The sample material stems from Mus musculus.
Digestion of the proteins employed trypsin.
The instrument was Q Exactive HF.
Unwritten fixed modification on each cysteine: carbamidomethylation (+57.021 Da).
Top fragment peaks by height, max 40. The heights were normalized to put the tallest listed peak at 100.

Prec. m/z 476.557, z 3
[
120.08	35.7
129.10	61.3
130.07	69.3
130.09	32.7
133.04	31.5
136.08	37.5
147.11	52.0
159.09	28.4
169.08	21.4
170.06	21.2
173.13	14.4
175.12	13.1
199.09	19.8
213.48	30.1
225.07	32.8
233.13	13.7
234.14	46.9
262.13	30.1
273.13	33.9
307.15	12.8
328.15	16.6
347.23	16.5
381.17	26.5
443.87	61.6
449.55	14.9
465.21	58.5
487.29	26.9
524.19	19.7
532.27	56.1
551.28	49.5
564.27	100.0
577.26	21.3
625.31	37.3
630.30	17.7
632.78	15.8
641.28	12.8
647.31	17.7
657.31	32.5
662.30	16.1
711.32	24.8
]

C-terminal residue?
Lysine (K).

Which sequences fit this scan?
1. NWRPYCGM[+15.9949]LSK | 99%

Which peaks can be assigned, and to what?
147.11 is y(1) | 234.14 is y(2) | 347.23 is y(3) | 551.28 is y(5) | 711.32 is y(6) | 564.27 is y(9)++ | 657.31 is y(10)++ | 641.28 is b(10)++ | 129.10 is y(1)-H2O | 130.09 is y(1)-NH3 | 487.29 is y(5)-CH4SO | 647.31 is y(6)-CH4SO | 532.27 is y(9)-CH4SO++ | 625.31 is y(10)-CH4SO++ | 273.13 is a(2) | 133.04 is immonium C(cam) | 136.08 is immonium Y | 159.09 is immonium W

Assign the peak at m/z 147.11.
The ion at m/z 147.11 is y(1), corresponding to the last residue (K), charge 1+.

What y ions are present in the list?
y1, y2, y3, y5, y6, y9 and y10.

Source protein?
Exosome complex exonuclease RRP44 (Dis3, Q9CSH3), residues 352 to 362.

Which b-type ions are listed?
b10.